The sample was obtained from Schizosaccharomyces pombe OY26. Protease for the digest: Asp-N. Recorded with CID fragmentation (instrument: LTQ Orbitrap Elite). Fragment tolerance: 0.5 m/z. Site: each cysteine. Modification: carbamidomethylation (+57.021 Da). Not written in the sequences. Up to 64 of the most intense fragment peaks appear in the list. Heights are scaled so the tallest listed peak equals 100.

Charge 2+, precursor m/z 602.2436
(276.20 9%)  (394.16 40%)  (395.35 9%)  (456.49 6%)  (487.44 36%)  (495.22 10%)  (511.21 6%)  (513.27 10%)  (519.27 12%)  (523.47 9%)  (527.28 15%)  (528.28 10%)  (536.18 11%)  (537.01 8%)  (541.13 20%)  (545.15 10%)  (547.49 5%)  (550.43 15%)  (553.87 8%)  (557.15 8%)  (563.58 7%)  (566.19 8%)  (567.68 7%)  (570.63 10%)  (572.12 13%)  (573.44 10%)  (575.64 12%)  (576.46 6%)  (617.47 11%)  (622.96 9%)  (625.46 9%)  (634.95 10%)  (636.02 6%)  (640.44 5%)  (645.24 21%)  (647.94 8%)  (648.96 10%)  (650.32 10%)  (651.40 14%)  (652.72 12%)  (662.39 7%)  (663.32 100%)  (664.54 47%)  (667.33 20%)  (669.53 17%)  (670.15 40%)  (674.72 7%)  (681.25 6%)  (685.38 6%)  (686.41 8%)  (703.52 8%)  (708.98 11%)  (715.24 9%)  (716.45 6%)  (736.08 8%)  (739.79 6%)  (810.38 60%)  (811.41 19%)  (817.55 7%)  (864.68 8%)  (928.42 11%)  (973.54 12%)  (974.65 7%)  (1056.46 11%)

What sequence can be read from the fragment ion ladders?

The precursor m/z of 602.2436 at charge 2+ translates to a neutral mass of 1202.473 Da.

y series, C-terminal end first, starting from the mass of water plus a proton (19.018):
y2 276.20: +257.18 = maybe A + W, or C(+57.02) + P, or E + K/Q, or R + T; order not shown
y4 519.27: +243.07 = maybe D + K/Q, or E + N, or G + W, or R + S; order not shown
y6 663.32: +144.05 = maybe G + S; order not shown
y7 810.38: +147.06 = F
y8 973.54: +163.16 = Y
Mass difference, last y ion to MH+: 229.94 = maybe D + D, or E + T, or M + V; order not shown

b ladder, read from the N-terminal end, beginning with a proton (1.007):
b? 394.16: +393.15 = a stretch of undetermined residues
b? 541.13: +146.97 = F
b? 685.38: +144.25 = maybe G + S; order not shown
b? 928.42: +243.04 = maybe D + K/Q, or E + N, or G + W, or R + S; order not shown
b? 1056.46: +128.04 = K/Q
Delta (MH+ - H2O - last b): 129.01 = E

Combined: <229.94>YF<144.25><243.04>(K/Q)E. These steps give only the mass of each gap.

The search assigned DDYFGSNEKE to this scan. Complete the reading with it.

DD weighs 230.054, for the gap of 229.94.
GS weighs 144.053, for the gap of 144.25.
NE weighs 243.086, for the gap of 243.04.
Whole peptide: calculated 1202.473 Da, measured 1202.473.

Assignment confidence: 99%
Ion assignments:
663.32,y6
810.38,y7
394.16,b3
487.44,y8++
541.13,b4
667.33,b6-H2O
811.41,y7 isotope
973.54,y8
519.27,y4
928.42,b8
1056.46,b9
513.27,a4
276.20,y2
395.35,b3 isotope
974.65,y8 isotope
685.38,b6